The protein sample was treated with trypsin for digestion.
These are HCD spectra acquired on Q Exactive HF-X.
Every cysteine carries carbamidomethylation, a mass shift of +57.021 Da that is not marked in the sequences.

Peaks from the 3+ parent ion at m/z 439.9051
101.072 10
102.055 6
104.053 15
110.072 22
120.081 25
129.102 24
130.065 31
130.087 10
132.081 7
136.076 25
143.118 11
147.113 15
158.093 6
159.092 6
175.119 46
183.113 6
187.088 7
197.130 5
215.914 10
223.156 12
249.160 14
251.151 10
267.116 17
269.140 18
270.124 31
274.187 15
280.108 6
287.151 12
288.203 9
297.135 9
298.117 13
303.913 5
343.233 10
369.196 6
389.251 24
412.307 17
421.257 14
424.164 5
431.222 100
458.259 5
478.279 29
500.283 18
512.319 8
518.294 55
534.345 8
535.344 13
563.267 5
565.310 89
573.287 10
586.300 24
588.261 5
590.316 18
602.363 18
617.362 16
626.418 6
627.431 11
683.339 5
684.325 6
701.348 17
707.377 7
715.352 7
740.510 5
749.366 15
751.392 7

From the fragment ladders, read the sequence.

The 3+ precursor at m/z 439.9051 corresponds to a neutral mass of 1316.693 Da.

y series, reading in from the C-terminus, initial value water plus a proton (19.018):
y1 175.119: +156.101 = R
y2 288.203: +113.084 = L/I
y3 389.251: +101.048 = T
y4 518.294: +129.043 = E
y5 617.362: +99.068 = V
What remains between the final y ion and the whole peptide (MH+)? 700.34 = residues left unassigned

The b-ion series, read from the N-terminus, with a start of 1.007 (one proton):
b 458.259: +457.252 = residues left unassigned
b 573.287: +115.028 = D
b 701.348: +128.061 = Q

What the steps support is [457.252]DQVETLR; they leave the rest open. L = Leu or Ile.

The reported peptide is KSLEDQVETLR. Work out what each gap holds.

457.252: KSLE, 457.254 by calculation
Whole peptide: calculated 1316.694 Da, measured 1316.693.

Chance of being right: 0.99
Fragment annotation:
101.07,imm Q
102.06,imm E
158.09,y1-17
175.12,y1
287.15,b5(2+)
288.20,y2
389.25,y3
458.26,b4
500.28,y4-18
518.29,y4
573.29,b5
586.30,y10-18(2+)
617.36,y5
683.34,b6-18
684.33,b6-17
701.35,b6
Further peaks fit a co-eluting peptide: QWSGFVR, charge 2, m/z 440.23; its peaks: y2 274.19, y3 421.26, y4 478.28, y5 565.31, y6 751.39